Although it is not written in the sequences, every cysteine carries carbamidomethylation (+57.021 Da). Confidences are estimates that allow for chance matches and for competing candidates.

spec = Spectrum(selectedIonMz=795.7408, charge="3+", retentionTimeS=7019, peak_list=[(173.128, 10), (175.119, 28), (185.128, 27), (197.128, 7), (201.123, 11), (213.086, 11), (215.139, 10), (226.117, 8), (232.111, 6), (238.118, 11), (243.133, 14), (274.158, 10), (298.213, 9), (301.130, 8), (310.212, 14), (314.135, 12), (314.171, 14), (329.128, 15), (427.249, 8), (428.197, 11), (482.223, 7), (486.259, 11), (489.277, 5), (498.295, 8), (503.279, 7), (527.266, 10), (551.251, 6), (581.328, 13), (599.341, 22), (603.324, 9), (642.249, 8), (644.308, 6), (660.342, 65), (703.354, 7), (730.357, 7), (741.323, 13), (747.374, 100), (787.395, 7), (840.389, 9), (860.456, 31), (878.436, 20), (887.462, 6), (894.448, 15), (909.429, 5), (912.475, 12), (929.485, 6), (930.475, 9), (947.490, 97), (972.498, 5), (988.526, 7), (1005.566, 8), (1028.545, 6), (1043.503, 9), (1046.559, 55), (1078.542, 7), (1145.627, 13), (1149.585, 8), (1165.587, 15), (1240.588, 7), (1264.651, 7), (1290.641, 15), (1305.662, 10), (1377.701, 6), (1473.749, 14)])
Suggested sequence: ALLEATPDTPACVVSLSGNQSVR
Assignment confidence: high, 99%
Other contenders: none close
Mods: only the fixed ones; Formula: C100H169N29O36S; Mass error: -0.0 ppm; Share of listed intensity explained: 71%; Bond coverage: 15 of 22; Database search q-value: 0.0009; Protein: ATP-dependent 6-phosphofructokinase, liver type (Pfkl, P12382); Protein positions: 323-345; Observed mass: 2384.201 Da; Termini: one end was not made by the enzyme; Residues the ladder does not order: A1-L2, E4-A5, P7-T9, P10-A11, Q20-V22
Marked peaks: 173.128 is int(SL-CO), 175.119 is y_1, 185.128 is b_2, 201.123 is int(SL), 213.086 is int(PD), 215.139 is int(LE-CO), 243.133 is int(LE), 298.213 is b_3, 314.135 is int(TPD), 314.171 is int(LEA), 329.128 is int(PAC), 428.197 is int(PACV), 482.223 is int(PDTPA), 489.277 is y_4, 498.295 is b_5, 527.266 is int(PACVV), 581.328 is b_6-H2O, 599.341 is b_6, 603.324 is y_5, 660.342 is y_6, 747.374 is y_7, 860.456 is y_8, 894.448 is b_9-H2O, 912.475 is b_9, 929.485 is y_9-H2O, 947.490 is y_9, 1028.545 is y_10-H2O, 1046.559 is y_10, 1145.627 is y_11, 1240.588 is b_12, 1305.662 is y_12, 1473.749 is y_14

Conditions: Sample organism: Mus musculus. The sample: genotype: wild type. The proteins had been digested by trypsin. Recorded with HCD fragmentation (instrument: Q Exactive Plus).